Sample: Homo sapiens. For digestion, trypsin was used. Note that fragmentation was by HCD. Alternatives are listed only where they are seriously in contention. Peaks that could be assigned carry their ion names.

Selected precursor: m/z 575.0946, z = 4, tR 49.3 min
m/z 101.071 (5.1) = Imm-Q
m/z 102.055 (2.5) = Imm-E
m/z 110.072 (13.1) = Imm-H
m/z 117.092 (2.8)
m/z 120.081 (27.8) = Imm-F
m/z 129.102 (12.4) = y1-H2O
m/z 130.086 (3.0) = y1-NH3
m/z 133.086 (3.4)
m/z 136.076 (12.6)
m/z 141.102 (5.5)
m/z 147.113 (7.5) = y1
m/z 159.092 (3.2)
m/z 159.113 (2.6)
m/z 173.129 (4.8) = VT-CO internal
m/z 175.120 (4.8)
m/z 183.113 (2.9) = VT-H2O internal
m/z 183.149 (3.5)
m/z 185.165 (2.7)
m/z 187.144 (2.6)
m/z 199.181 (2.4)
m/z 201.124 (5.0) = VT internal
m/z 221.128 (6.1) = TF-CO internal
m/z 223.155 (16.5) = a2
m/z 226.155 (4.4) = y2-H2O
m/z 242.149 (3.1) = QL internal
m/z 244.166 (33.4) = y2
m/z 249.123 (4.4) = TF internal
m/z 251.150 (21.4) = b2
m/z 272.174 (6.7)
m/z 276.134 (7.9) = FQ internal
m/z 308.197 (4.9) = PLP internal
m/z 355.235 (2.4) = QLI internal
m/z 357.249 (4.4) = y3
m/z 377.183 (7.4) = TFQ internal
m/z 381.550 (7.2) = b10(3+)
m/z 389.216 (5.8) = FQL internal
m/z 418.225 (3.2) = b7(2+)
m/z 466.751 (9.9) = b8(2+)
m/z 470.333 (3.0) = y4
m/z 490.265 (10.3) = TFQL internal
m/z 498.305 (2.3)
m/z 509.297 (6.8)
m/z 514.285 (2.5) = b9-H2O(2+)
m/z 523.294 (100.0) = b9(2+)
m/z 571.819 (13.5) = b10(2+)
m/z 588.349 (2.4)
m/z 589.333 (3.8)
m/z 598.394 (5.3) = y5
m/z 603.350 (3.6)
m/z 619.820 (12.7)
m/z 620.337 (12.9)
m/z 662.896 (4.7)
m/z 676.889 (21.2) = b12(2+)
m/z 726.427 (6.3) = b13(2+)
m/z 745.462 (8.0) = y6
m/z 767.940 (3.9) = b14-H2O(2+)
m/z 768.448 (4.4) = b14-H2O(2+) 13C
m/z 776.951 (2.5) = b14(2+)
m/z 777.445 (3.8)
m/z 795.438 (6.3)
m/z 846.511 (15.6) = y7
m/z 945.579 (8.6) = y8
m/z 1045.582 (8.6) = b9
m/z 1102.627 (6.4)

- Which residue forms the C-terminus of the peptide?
  K (lysine).

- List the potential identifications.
  HITTPREPLPPIVTFQLIPK
Confidence in the match: 0.90

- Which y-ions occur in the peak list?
  y1, y2, y3, y4, y5, y6, y7 and y8.

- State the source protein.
  Neurogenic locus notch homolog protein 2 (NOTCH2, Q04721), residues 2293 to 2312.

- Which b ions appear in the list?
  b2, b7, b8, b9, b10, b12, b13 and b14.